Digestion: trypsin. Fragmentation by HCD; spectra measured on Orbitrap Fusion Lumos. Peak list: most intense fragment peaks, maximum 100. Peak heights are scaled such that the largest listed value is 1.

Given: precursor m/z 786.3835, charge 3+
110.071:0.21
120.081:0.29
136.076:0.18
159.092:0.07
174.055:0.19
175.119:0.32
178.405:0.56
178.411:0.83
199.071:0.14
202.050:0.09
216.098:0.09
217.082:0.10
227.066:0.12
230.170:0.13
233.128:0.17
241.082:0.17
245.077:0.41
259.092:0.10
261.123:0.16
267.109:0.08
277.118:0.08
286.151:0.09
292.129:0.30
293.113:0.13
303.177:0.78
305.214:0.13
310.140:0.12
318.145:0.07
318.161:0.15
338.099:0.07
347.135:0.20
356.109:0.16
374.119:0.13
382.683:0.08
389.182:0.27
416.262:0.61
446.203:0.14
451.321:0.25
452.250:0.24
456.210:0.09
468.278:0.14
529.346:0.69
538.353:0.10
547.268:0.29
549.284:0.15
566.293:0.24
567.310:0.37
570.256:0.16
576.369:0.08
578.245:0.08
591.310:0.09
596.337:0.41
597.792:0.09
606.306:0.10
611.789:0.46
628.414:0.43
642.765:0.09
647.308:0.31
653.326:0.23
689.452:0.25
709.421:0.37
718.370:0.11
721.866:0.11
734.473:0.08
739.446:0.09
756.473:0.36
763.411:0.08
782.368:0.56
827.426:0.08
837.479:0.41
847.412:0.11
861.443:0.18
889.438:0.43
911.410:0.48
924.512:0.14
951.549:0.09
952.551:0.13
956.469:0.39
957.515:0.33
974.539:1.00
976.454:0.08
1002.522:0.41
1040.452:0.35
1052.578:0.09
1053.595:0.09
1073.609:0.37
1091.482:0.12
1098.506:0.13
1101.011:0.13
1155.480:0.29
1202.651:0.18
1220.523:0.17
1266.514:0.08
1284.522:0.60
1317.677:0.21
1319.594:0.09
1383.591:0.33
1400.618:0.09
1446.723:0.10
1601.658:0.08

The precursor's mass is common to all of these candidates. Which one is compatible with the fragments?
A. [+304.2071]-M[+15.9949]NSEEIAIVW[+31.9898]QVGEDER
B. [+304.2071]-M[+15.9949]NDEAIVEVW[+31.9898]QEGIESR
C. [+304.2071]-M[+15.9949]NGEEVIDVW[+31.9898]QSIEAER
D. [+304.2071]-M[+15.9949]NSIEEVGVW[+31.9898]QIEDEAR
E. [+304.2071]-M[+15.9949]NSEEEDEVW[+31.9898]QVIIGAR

E, which is [+304.2071]-M[+15.9949]NSEEEDEVW[+31.9898]QVIIGAR.

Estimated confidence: fairly high, 90%
Assigned peaks: 159.092: imm W; 175.119: y1; 199.071: internal SE-H2O; 217.082: internal SE; 227.066: internal ED-H2O; 241.082: internal EE-H2O; 245.077: internal ED; 259.092: internal EE; 286.151: y3-NH3; 303.177: y3; 305.214: tag ion; 318.145: internal VW[+31.9898]; 347.135: internal W[+31.9898]Q; 356.109: internal EED-H2O; 374.119: internal EED; 416.262: y4; 446.203: internal VW[+31.9898]Q; 452.250: b1; 529.346: y5; 566.293: b2; 628.414: y6; 653.326: b3; 718.370: b4-CH4SO; 739.446: y7-NH3; 756.473: y7; 782.368: b4; 847.412: b5-CH4SO; 911.410: b5; 957.515: y8-NH3; 974.539: y8; 976.454: b6-CH4SO; 1040.452: b6; 1073.609: y9; 1091.482: b7-CH4SO; 1155.480: b7; 1202.651: y10; 1220.523: b8-CH4SO; 1266.514: b8-H2O; 1284.522: b8; 1317.677: y11; 1319.594: b9-CH4SO; 1383.591: b9; 1446.723: y12; 1601.658: b10